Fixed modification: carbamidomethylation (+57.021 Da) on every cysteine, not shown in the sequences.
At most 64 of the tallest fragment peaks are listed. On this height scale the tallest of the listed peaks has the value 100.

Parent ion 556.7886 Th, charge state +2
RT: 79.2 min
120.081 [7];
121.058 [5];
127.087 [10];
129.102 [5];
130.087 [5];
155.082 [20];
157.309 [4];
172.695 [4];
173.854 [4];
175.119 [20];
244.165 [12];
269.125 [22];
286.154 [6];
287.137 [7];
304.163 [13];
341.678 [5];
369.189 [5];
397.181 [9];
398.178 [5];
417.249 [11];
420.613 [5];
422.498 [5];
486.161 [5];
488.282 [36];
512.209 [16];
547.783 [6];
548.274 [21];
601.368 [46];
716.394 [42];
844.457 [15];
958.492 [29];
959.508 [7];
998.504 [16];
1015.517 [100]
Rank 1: PGNQDLAIER
ID confidence: 99%
Could also be: nothing close
Modified residues: none; Molecular formula: C46H77N15O17; Share of listed intensity explained: 85%; Protein match: Polysaccharide lyase 14 domain-containing protein (RvY_19358-1, A0A1D1W960); Protein positions: 15-24; Species: Ramazzottius varieornatus; Precursor neutral mass: 1111.563 Da; Residues the ladder does not order: none
Fragment ions: a2 127.087 | b2 155.082 | y1 175.119 | b3 269.125 | y2-H2O 286.154 | y2-NH3 287.137 | y2 304.163 | a4 369.189 | b4 397.181 | y3 417.249 | y4 488.282 | b5 512.209 | parent-H2O^2 547.783 | parent-NH3^2 548.274 | y5 601.368 | y6 716.394 | y7 844.457 | y8 958.492 | y9-NH3 998.504 | y9 1015.517

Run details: Organisms in this study: Ramazzottius varieornatus and Hypsibius exemplaris. The sample: material: storage cells; treatment: starved 48 h. Proteolytic enzyme: trypsin. Note that the data were acquired on Orbitrap Exploris 480 with HCD fragmentation.